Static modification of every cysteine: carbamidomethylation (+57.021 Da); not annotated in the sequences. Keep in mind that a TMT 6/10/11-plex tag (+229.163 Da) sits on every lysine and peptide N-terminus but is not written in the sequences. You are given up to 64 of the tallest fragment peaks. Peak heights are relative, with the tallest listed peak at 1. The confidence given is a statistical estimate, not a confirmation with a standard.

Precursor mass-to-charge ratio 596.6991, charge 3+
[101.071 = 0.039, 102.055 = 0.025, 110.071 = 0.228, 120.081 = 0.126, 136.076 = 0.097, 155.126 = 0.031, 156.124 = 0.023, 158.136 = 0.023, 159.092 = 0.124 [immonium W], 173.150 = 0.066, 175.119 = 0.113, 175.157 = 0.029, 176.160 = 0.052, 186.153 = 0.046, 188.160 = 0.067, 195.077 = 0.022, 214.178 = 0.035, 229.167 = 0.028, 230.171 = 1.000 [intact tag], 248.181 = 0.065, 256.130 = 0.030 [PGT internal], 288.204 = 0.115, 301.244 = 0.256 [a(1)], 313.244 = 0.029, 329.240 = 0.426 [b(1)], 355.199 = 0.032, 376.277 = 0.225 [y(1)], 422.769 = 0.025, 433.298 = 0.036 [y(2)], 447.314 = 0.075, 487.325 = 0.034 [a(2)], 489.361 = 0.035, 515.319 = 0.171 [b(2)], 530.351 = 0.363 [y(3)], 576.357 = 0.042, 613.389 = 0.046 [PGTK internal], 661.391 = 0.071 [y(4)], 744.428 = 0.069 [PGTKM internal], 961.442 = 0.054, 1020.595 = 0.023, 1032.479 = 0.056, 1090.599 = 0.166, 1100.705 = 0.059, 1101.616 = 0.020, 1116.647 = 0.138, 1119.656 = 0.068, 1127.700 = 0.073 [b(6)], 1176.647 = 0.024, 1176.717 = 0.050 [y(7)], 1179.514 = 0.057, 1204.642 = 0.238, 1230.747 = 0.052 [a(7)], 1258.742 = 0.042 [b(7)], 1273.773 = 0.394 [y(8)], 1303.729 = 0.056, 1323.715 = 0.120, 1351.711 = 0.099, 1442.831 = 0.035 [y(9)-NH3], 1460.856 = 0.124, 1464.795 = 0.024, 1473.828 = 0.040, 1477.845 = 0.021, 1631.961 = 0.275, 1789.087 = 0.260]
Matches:
- VWPGTKMPGK (0.99)
Molecular formula: C75[13C]12H141N16[15N]3O18S
Calculated monoisotopic mass: 1787.0736 Da
Matched intensity: 51%
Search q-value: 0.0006
Source protein: Large ribosomal subunit protein uL3m (MRPL3, P09001)
Protein positions: 251-260
Taxon: Homo sapiens
Stretches of unproven order: G4-K6

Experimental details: Sample organism: Homo sapiens. Sample conditions: strain: iPSC line with NKX2-1 GFP and SFTPC tdTomato reporters; material: iPSC-derived alveolar epithelial type 2 cells; genotype: doxycycline-inducible KRAS G12D in AAVS1; extract: whole proteome; tmt mix: doxycycline vs vehicle. The proteins were cleaved with trypsin. Run on Q Exactive HF-X. These are deconvoluted peaks, so an ion of higher charge, the precursor included, can appear at its 1+ m/z.